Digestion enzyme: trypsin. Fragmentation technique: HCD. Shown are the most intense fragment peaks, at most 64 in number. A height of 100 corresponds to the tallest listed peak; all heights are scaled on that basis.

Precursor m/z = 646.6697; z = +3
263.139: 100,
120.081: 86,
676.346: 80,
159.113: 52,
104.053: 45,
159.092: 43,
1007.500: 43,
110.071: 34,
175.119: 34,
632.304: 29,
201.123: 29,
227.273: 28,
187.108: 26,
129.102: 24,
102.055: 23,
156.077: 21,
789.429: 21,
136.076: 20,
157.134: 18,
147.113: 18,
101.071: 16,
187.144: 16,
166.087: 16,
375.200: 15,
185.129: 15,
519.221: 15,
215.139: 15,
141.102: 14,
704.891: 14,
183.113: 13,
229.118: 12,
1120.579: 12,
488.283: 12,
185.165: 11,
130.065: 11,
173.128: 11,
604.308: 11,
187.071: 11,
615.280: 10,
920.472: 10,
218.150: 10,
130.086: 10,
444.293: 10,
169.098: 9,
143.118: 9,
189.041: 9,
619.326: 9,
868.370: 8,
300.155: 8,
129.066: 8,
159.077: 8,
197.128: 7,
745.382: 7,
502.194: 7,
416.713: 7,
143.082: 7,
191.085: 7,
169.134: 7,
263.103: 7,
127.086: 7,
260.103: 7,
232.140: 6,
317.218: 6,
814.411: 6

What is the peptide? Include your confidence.
- SVPGYSNIISMIGMLAER	secure

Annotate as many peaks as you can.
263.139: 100 [unassigned],
120.081: 86 [unassigned],
676.346: 80 [y6],
159.113: 52 [a2],
104.053: 45 [immonium M],
159.092: 43 [unassigned],
1007.500: 43 [y9],
110.071: 34 [unassigned],
175.119: 34 [y1],
632.304: 29 [int. PGYSNI],
201.123: 29 [unassigned],
227.273: 28 [unassigned],
187.108: 26 [b2],
129.102: 24 [unassigned],
102.055: 23 [immonium E],
156.077: 21 [unassigned],
789.429: 21 [y7],
136.076: 20 [immonium Y],
157.134: 18 [unassigned],
147.113: 18 [unassigned],
101.071: 16 [unassigned],
187.144: 16 [unassigned],
166.087: 16 [unassigned],
375.200: 15 [y3],
185.129: 15 [unassigned],
519.221: 15 [int. PGYSN],
215.139: 15 [unassigned],
141.102: 14 [unassigned],
704.891: 14 [unassigned],
183.113: 13 [unassigned],
229.118: 12 [unassigned],
1120.579: 12 [y10],
488.283: 12 [y4],
185.165: 11 [unassigned],
130.065: 11 [unassigned],
173.128: 11 [unassigned],
604.308: 11 [unassigned],
187.071: 11 [unassigned],
615.280: 10 [unassigned],
920.472: 10 [y8],
218.150: 10 [unassigned],
130.086: 10 [unassigned],
444.293: 10 [unassigned],
169.098: 9 [b2-H2O],
143.118: 9 [unassigned],
189.041: 9 [unassigned],
619.326: 9 [y5],
868.370: 8 [unassigned],
300.155: 8 [unassigned],
129.066: 8 [unassigned],
159.077: 8 [unassigned],
197.128: 7 [unassigned],
745.382: 7 [unassigned],
502.194: 7 [unassigned],
416.713: 7 [unassigned],
143.082: 7 [unassigned],
191.085: 7 [unassigned],
169.134: 7 [unassigned],
263.103: 7 [unassigned],
127.086: 7 [unassigned],
260.103: 7 [unassigned],
232.140: 6 [unassigned],
317.218: 6 [unassigned],
814.411: 6 [unassigned]

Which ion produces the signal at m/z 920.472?
The peak at m/z 920.472 comes from y8, that is, the last 8 residues (MIGMLAER), charge 1+.

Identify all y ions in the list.
y1, y3, y4, y5, y6, y7, y8, y9 and y10.